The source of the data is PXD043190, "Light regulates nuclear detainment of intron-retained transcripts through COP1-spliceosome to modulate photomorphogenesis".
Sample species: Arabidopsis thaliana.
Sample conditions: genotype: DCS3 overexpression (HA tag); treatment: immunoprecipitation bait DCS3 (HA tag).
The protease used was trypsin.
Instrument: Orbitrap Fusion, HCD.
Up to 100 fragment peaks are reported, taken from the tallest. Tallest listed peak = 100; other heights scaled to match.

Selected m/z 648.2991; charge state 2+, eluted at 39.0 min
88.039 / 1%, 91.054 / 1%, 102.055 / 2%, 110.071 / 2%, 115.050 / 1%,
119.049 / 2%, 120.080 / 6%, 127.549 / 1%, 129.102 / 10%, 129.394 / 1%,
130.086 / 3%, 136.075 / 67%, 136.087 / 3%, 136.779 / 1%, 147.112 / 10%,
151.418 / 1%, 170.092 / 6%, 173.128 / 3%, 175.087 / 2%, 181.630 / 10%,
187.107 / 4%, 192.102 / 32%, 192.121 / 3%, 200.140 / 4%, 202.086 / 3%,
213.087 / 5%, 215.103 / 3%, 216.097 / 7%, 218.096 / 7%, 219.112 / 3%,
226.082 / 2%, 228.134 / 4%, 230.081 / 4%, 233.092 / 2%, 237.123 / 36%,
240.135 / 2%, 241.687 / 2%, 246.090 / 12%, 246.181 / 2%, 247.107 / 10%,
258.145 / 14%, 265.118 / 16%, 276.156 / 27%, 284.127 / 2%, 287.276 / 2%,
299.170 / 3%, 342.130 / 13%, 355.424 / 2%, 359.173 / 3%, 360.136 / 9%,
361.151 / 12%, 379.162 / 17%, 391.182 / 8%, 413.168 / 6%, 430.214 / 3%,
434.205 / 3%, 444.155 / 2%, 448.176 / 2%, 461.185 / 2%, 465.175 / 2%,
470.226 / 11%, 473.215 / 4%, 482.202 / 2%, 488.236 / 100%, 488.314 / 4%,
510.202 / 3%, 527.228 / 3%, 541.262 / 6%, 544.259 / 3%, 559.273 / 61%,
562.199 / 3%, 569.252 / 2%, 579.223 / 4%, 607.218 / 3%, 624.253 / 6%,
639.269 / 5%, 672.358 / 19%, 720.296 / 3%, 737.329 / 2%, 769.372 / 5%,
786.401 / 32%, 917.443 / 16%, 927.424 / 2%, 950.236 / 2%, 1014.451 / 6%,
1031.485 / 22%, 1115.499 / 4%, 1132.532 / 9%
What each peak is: 147.112 = y1 +K, 276.156 = y2 +E, 391.182 = y3 +D, 488.236 = y4 +P, 559.273 = y5 +A, 672.358 = y6 +I, 786.401 = y7 +N, 917.443 = y8 +M, 1031.485 = y9 +N, 1132.532 = y10 +T, 265.118 = b2 +YT, 379.162 = b3 +N, 510.202 = b4 +M, 737.329 = b6 +NI, 129.102 = y1-H2O, 130.086 = y1-NH3, 258.145 = y2-H2O, 470.226 = y4-H2O, 541.262 = y5-H2O, 769.372 = y7-NH3, 1014.451 = y9-NH3, 1115.499 = y10-NH3, 247.107 = b2-H2O, 361.151 = b3-H2O, 607.218 = b5-NH3, 720.296 = b6-NH3, 237.123 = a2, 200.140 = NI-CO internal, 213.087 = PD internal, 216.097 = TN internal, 218.096 = NM-CO internal, 228.134 = NI internal, 246.090 = NM internal, 284.127 = APD internal, 299.170 = NIA internal, 342.130 = PDE internal, 359.173 = MNI internal, 360.136 = NMN internal, 413.168 = APDE internal, 430.214 = MNIA internal, 461.185 = TNMN internal, 473.215 = NMNI internal, 88.039 = Imm-D, 102.055 = Imm-E, 136.075 = Imm-Y
Peptide: YTNMNIAPDEK
P(correct): 99%
Theoretical neutral mass: 1294.5864 Da | Matched intensity: 80% | Bonds covered: 10 of 10 | Observed mass: 1294.584 Da